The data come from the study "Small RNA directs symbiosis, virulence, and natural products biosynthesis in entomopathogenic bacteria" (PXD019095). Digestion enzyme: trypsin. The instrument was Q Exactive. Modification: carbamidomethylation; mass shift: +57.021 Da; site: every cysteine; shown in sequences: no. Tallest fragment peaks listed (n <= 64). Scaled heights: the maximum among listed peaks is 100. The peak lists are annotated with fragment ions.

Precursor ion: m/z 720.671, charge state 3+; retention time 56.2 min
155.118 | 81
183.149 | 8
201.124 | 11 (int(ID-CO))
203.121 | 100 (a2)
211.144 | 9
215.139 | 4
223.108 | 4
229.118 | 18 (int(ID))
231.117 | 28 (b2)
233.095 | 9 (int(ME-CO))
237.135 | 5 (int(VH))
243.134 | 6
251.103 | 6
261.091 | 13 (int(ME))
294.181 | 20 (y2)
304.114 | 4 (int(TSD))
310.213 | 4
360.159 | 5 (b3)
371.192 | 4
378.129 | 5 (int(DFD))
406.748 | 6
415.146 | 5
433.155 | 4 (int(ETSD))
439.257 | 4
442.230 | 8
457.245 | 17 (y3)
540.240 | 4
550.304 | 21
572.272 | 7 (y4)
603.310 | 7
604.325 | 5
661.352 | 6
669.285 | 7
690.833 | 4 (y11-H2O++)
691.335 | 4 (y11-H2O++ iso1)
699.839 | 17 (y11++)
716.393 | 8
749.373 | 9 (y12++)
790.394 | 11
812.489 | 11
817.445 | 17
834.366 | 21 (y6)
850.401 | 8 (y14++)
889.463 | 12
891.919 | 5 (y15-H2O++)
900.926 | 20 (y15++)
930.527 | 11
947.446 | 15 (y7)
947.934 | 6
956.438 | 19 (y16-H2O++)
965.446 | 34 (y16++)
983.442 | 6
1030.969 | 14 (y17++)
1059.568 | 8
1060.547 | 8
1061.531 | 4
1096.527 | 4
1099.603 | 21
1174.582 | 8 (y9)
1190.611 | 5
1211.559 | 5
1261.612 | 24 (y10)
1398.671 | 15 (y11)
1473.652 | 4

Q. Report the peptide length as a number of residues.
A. A total of 18 residues.

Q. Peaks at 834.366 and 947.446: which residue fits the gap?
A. Here the gap is 113.080, a match for leucine or isoleucine (L/I) with its residue mass of 113.084.

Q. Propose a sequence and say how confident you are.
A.
1. VMETSDVHSNLIDFDYFK | very high, 99%

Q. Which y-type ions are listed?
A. y2, y3, y4, y6, y7, y9, y10, y11, y12, y14, y15, y16 and y17.

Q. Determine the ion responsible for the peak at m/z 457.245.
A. The peak at m/z 457.245 is the ion y3, which here means the last 3 residues (YFK), charge 1+.

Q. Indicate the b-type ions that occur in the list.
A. b2 and b3.

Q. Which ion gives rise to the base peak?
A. The signal at m/z 203.121 is annotated a2: the first 2 residues (VM), charge 1+, minus CO.